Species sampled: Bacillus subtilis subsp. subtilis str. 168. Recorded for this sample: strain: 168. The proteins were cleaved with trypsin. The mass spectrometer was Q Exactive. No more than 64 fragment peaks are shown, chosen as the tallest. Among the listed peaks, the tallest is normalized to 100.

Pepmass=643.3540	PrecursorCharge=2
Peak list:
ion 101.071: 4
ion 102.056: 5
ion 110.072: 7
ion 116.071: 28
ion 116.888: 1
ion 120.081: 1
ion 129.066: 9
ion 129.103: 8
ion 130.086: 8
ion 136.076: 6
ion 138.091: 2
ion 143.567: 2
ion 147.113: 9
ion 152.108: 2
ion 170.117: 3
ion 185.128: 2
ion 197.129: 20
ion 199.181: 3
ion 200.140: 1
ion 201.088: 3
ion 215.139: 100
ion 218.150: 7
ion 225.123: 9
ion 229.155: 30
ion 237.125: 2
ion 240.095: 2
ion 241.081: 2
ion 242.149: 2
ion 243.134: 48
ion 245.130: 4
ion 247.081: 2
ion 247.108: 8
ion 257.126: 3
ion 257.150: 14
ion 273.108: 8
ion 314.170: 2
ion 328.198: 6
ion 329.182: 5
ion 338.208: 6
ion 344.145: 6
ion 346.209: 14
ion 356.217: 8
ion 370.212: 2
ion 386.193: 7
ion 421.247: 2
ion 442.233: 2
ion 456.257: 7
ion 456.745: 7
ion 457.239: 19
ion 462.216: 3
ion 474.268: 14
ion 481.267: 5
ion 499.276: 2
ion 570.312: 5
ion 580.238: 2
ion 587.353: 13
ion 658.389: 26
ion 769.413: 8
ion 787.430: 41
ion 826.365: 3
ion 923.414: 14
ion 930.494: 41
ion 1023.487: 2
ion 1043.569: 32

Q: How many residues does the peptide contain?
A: A total of 11 residues.

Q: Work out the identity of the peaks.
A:
- 101.07: imm Q
- 102.06: a1
- 129.10: y1-H2O
- 130.09: y1-NH3
- 147.11: y1
- 185.13: int(AL)
- 200.14: y2-H2O
- 201.09: int(EA)
- 215.14: a2
- 218.15: y2
- 225.12: b2-H2O
- 229.16: int(LE[Methyl]-CO)
- 242.15: int(LQ)
- 243.13: b2
- 257.13: int(QQ)
- 257.15: int(LE[Methyl])
- 273.11: int(E[Methyl]E)
- 314.17: int(EAL)
- 328.20: y3-H2O
- 329.18: y3-NH3
- 338.21: b3-H2O
- 344.15: int(E[Methyl]EA)
- 346.21: y3
- 356.22: b3
- 386.19: int(LE[Methyl]E)
- 442.23: int(EALQ)
- 456.26: y4-H2O
- 456.75: y8-H2O++
- 457.24: y4-NH3
- 474.27: y4
- 481.27: b4-H2O
- 499.28: b4
- 587.35: y5
- 658.39: y6
- 769.41: y7-H2O
- 787.43: y7
- 930.49: y8
- 1043.57: y9

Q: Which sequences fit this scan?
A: EILE[Methyl]EALQQAK
Probability correct: 90%

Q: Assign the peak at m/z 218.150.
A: Ion: y2. m/z: 218.150. Corresponds to the last 2 residues (AK), charge 1+.